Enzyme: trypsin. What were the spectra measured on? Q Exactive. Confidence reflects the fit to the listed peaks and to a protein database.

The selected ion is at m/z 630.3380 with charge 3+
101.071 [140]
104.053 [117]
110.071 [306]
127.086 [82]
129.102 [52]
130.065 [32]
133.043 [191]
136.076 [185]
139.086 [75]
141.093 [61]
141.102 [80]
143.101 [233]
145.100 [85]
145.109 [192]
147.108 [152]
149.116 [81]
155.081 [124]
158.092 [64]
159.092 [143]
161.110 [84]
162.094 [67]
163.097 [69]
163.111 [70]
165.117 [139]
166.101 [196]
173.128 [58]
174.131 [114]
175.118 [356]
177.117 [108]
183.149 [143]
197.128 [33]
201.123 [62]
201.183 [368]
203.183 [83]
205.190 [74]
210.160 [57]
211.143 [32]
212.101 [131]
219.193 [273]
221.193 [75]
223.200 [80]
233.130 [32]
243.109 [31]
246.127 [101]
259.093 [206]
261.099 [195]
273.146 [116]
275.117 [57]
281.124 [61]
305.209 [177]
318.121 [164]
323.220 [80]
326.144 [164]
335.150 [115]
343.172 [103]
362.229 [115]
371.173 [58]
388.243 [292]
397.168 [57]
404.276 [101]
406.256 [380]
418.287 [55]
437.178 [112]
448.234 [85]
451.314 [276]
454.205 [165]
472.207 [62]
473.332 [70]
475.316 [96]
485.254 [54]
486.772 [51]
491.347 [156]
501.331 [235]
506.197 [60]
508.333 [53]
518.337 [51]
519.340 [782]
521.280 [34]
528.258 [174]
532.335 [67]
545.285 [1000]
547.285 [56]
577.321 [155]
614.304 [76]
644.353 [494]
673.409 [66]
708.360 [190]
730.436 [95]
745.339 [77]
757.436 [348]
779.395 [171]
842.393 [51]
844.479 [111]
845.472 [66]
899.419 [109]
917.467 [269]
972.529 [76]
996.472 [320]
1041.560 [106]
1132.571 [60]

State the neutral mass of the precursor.
Taking the proton mass 1.00728 off the m/z and then multiplying by 3 gives 1887.992 Da.

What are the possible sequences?
(+304.21)-TLPGGNQC(+57.02)IVPIC(+57.02)R
Confidence in the match: 0.99

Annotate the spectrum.
101.071 is imm. Q; 133.043 is imm. C(cam); 158.092 is y1-NH3; 175.118 is y1; 212.101 is internal PGG; 273.146 is y4 2+; 318.121 is y2-NH3; 326.144 is internal PGGN; 335.150 is y2; 371.173 is internal PIC(+57.02); 406.256 is b1; 448.234 is y3; 454.205 is internal PGGNQ; 491.347 is a2; 501.331 is b2-H2O; 519.340 is b2; 528.258 is y4-NH3; 545.285 is y4; 644.353 is y5; 673.409 is b4; 730.436 is b5; 757.436 is y6; 844.479 is b6; 917.467 is y7; 972.529 is b7; 1132.571 is b8

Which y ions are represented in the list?
y1, y2, y3, y4, y5, y6 and y7.